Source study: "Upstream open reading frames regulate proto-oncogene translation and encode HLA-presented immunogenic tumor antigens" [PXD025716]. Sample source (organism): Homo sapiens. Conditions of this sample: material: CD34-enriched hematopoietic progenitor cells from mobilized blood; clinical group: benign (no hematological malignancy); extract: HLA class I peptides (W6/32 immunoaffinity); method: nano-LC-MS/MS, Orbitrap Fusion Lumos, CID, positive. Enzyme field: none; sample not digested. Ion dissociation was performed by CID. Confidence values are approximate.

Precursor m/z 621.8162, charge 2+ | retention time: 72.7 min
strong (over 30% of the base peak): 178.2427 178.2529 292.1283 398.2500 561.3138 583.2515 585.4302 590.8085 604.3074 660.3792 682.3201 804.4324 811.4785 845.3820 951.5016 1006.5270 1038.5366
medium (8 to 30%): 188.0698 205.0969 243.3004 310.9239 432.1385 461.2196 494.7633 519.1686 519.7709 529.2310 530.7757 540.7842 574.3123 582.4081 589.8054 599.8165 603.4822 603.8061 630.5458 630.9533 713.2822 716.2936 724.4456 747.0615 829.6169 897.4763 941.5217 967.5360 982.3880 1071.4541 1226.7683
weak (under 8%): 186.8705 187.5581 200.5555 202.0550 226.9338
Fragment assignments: y1 +W 205.0969, y2 +S 292.1283, y5 +GSF 583.2515, y6 +V 682.3201, y7 +Y 845.3820, b4 398.2500, b5 +Y 561.3138, b6 +V 660.3792, b8 +GS 804.4324, b9 +F 951.5016, b10 +S 1038.5366, b10(2+) 519.7709
Best hit: RAAVYVGSFSW (prob. 0.99)
Monoisotopic mass: 1241.6193 Da
Precursor error: -1.2 ppm
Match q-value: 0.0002
Source protein: Cleavage and polyadenylation specificity factor subunit 7 (CPSF7, Q8N684)
Protein positions: 81-91
Species: Homo sapiens
Stretches of unproven order: R1-V4, G7-S8